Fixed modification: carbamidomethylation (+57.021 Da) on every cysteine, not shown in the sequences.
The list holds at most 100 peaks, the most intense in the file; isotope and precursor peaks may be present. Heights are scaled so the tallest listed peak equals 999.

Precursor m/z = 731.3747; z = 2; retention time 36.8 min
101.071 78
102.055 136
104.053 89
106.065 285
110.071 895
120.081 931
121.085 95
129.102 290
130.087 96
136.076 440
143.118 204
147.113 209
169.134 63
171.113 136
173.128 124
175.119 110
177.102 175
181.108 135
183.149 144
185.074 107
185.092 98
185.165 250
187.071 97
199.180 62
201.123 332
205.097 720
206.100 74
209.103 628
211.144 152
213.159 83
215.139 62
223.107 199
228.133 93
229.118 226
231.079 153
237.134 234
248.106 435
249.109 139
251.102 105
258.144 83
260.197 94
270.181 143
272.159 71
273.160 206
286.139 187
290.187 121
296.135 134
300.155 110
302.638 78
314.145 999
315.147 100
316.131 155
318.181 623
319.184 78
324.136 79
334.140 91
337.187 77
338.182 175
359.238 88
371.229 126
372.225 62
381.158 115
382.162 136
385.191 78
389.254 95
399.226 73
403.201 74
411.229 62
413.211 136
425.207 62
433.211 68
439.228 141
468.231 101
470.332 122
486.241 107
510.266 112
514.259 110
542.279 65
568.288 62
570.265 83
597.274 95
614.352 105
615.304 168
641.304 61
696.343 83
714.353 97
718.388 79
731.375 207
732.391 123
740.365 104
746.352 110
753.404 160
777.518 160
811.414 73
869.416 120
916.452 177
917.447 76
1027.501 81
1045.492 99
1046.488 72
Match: FGIVEGLMTTVHAS
Confidence: secure
PTMs: none
Elemental formula: C65H104N16O20S
Calculated monoisotopic mass: 1460.7334 Da
Precursor error: +1.0 ppm
Share of listed intensity explained: 44%
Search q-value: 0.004
Protein match: Glyceraldehyde-3-phosphate dehydrogenase (PF3D7_1462800, Q8IKK7)
Residues: 169-182
Protein's organism: Plasmodium falciparum
Stretches of unproven order: F1-G2, G6-L7, H12-S14
Ions assigned:
* 314.145 = y(3)
* 120.081 = imm(F)
* 110.071 = imm(H)
* 205.097 = b(2)
* 318.181 = b(3)
* 731.375 = precursor++
* 286.139 = internal-VEG
* 916.452 = y(9)
* 177.102 = a(2)
* 338.182 = internal-TVH
* 615.304 = y(6)
* 316.131 = internal-MTT-H2O
* 270.181 = internal-GIV
* 439.228 = internal-TTVH
* 102.055 = imm(E)
* 413.211 = y(4)
* 296.135 = y(3)-H2O
* 290.187 = a(3)
* 300.155 = internal-EGL
* 514.259 = y(5)
* 746.352 = y(7)
* 315.147 = y(3) M+1
* 1045.492 = y(10)
* 121.085 = imm(F) M+1
* 334.140 = internal-MTT
* 104.053 = imm(M)
* 1027.501 = y(10)-H2O
* 319.184 = b(3) M+1
* 403.201 = internal-GLMT
* 206.100 = b(2) M+1
* 1046.488 = y(10) M+1
* 433.211 = internal-MTTV

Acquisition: The specimen is from Plasmodium falciparum 3D7. Recorded for this sample: genotype: episomal PfRbx1-myc expression; treatment: Myc-Trap immunoprecipitation; extract: anti-Myc immunoprecipitate eluate. The sample was digested using trypsin. For these measurements the instrument was Q Exactive HF and fragmentation was done by HCD.